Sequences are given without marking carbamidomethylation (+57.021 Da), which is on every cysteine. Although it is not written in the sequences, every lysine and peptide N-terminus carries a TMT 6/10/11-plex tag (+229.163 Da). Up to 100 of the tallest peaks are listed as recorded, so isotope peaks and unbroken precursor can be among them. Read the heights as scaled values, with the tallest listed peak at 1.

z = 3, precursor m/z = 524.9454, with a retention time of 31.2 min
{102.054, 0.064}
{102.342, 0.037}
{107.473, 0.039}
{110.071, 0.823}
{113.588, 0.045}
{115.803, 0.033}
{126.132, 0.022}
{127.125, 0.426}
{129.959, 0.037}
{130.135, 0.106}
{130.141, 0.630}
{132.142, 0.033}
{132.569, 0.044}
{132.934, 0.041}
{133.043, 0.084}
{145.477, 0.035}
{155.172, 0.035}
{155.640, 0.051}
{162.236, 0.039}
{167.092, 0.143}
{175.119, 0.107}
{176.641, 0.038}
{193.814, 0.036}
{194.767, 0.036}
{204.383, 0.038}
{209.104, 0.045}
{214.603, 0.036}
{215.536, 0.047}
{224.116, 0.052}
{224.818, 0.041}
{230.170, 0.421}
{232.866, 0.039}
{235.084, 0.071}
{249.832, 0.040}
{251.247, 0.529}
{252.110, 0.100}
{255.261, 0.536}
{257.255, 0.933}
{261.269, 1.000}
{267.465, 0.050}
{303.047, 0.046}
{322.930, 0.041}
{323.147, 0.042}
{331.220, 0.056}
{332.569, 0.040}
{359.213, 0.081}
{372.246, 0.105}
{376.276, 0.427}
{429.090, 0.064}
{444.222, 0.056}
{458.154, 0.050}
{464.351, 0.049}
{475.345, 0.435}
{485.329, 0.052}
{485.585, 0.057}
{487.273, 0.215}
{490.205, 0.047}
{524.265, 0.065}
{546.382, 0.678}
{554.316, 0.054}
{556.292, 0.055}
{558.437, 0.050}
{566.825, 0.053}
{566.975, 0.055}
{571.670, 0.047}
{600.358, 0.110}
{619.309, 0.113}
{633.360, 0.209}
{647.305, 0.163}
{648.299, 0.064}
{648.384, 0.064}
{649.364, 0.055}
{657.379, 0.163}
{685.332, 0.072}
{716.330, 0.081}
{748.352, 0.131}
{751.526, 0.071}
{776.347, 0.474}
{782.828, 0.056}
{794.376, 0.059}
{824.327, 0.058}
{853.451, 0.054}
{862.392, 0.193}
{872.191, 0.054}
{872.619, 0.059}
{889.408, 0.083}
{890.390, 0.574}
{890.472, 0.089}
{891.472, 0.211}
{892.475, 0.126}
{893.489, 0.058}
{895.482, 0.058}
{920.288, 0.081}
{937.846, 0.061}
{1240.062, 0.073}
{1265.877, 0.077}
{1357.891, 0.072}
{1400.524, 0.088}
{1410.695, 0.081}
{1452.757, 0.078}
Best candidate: EQCENHAVK
Reliability: 99%
Mods: only the fixed ones | Calculated mass: 1571.8132 Da | Mass error: +0.8 ppm | Share of listed intensity explained: 44% | From protein: Uncharacterized protein (MGAL_10B064882, A0A8B6D8W8) | Observed mass: 1571.814 Da | Residues the ladder does not order: none
Peak assignments: 102.05 imm E, 110.07 imm H, 126.13 reporter, 127.13 reporter, 130.14 reporter, 130.14 reporter, 133.04 imm C(cam), 230.17 cleaved tag, 323.15 int(NHA), 331.22 a1, 359.21 b1, 376.28 y1, 475.35 y2, 487.27 b2, 546.38 y3, 619.31 a3, 647.31 b3, 748.35 a4, 776.35 b4, 862.39 a5, 890.39 b5

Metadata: The sample analysed here came from Mytilus galloprovincialis. The sample: run type: fraction series; material: gills; mixed conditions: control, solvent control (acetone) and TDCPP 10 µg/L at 7 and 28 days; extract: high pH reversed-phase peptide fraction; fraction: fraction 2. Enzyme: trypsin. Mass spectrometer: LTQ Orbitrap Elite.